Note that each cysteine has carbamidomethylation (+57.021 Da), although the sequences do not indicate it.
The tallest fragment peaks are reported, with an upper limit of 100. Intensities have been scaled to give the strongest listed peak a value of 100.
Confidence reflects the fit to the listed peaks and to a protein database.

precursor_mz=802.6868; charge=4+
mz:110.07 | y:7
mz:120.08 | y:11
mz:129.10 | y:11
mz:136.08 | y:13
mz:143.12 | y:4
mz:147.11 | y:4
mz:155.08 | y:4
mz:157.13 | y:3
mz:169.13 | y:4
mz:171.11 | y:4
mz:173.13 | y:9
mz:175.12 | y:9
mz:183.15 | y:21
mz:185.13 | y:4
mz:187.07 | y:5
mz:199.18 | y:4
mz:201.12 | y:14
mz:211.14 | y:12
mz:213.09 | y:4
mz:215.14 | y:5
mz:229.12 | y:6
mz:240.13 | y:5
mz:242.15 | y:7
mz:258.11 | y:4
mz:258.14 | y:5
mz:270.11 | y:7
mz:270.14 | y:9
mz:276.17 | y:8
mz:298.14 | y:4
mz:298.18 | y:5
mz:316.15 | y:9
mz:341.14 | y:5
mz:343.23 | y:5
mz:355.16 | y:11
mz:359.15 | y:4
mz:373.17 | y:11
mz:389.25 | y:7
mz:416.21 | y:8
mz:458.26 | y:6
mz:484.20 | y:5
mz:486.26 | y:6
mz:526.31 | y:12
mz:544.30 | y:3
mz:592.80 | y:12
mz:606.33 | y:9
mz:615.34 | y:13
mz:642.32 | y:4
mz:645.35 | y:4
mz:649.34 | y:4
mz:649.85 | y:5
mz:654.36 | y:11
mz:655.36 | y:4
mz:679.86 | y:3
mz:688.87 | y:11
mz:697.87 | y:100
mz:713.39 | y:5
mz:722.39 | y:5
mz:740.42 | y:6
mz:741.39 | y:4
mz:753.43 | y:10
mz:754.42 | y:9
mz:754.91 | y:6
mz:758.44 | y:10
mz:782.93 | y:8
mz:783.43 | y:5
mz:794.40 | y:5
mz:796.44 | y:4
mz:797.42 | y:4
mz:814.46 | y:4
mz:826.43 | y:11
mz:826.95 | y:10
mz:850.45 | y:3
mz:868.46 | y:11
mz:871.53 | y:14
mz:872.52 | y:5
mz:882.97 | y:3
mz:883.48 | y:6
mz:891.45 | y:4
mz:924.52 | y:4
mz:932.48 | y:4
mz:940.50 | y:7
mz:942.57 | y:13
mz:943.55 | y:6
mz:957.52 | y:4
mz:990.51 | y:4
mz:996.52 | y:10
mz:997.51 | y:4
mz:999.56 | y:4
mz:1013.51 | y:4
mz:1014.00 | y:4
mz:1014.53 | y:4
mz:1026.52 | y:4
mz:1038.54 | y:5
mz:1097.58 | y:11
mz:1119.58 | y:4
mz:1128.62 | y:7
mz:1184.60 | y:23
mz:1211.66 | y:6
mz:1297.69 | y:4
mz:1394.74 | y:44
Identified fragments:
y1: 175.12
y2: 276.17
y3: 389.25
y4: 526.31
y5: 654.36
y6: 753.43
y7: 868.46
y8: 996.52
y9: 1097.58
y10: 1184.60
y10^2: 592.80
y11: 1297.69
y11^2: 649.34
y12: 1394.74
y12^2: 697.87
y13^2: 754.42
y14^2: 782.93
y15^2: 826.43
y16^2: 882.97
y17^2: 940.50
b4: 416.21
b5: 544.30
b6: 645.35
b7: 758.44
b8: 871.53
b9: 942.57
b11: 1128.62
b12^2: 615.34
b14^2: 722.39
y7-H2O: 850.45
y12-H2O^2: 688.87
b3-H2O: 270.14
b7-H2O: 740.42
b12-H2O: 1211.66
b12-H2O^2: 606.33
b14-H2O^2: 713.39
int(GI-CO): 143.12
int(LA-CO): 157.13
int(GI): 171.11
int(SL-CO): 173.13
int(IP-CO): 183.15
int(LA): 185.13
int(GE): 187.07
int(SL): 201.12
int(IP): 211.14
int(TL): 215.14
int(DL): 229.12
int(LSG-H2O): 240.13
int(LQ): 242.15
int(AGE): 258.11
int(LSG): 258.14
int(TVD-H2O): 298.14
int(PLS): 298.18
int(TVD): 316.15
int(KTL): 343.23
int(DLSG): 373.17
H immonium: 110.07
y16^2 M+1: 883.48
Plausible peptides: {"SSLQKTLLAGETVDLSGIPLSTQDVQHITR": "secure"}
Matched intensity: 73%
Bond coverage: 25 of 29
Observed mass: 3206.718 Da
Order taken from the database: S1-Q4, G10-E11

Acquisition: Conditions of this sample: run type: standard. Fragmentation was done with HCD. The sample consists of synthetic peptides.